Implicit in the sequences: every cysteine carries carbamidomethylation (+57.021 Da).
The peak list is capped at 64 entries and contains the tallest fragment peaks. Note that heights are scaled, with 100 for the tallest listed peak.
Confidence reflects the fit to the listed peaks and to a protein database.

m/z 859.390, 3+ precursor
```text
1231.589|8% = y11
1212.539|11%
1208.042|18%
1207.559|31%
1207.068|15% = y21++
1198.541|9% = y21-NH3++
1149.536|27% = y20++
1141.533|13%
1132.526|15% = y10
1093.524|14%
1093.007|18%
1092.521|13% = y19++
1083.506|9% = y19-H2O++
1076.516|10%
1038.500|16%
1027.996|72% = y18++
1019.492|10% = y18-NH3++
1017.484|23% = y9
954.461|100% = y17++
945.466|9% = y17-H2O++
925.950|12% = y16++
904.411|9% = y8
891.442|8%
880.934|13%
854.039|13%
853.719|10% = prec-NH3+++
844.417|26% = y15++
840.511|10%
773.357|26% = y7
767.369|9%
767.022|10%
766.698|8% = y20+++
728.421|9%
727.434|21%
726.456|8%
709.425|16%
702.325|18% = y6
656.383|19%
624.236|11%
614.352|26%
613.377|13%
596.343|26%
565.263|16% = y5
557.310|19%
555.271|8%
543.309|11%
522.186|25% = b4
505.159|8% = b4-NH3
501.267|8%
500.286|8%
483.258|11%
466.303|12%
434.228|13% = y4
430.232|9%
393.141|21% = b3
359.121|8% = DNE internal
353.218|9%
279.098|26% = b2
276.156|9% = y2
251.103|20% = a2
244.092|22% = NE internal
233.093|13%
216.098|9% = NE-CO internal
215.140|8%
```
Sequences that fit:
1) YDNEFGYSNRVVDLMAHMASKE: 99%
Molecular formula: C111H166N30O37S2 | Monoisotopic mass: 2575.1472 Da | Matched intensity: 56% | Backbone bonds with an ion: 16 of 21 | Order taken from the database: S8-V11, A19-S20, K21-E22

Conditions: Sample origin: Homo sapiens. Experimental condition: material: glioblastoma cell line cells. Ion dissociation was performed by HCD.